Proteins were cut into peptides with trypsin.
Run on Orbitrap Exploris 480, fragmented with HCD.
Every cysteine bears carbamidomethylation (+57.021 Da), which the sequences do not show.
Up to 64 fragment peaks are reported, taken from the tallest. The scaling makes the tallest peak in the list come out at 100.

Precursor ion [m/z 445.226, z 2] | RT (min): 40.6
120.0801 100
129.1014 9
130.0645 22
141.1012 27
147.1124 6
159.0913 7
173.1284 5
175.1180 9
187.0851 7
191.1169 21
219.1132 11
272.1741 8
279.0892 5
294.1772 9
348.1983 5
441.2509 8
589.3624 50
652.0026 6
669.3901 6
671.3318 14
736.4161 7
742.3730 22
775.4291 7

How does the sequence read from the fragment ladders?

The neutral mass of the precursor (m/z 445.226, 2+) is 888.437 Da.

The y ions, taken from the C-terminus, build up from water plus a proton (19.018):
y1 147.1124: +128.0946 = K
y2 294.1772: +147.0648 = F
y3 441.2509: +147.0737 = F
y5 671.3318: +230.0809 = tentatively E + T, order unknown
y6 742.3730: +71.0412 = A
Delta mass, final y ion to intact peptide (MH+): 147.07 = F

These singly charged ions give only part of the sequence: FA[230.0809 Da]FFK.

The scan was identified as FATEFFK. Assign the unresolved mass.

- TE: calculated 230.090, observed 230.0809
Peptide mass: 888.438 Da (calculated).

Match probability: 98%
Ion assignments:
ion	m/z
y1	147.1124
y2	294.1772
y3	441.2509
y5	671.3318
y6	742.3730
b2	219.1132
y1-H2O	129.1014
a2	191.1169
imm. F	120.0801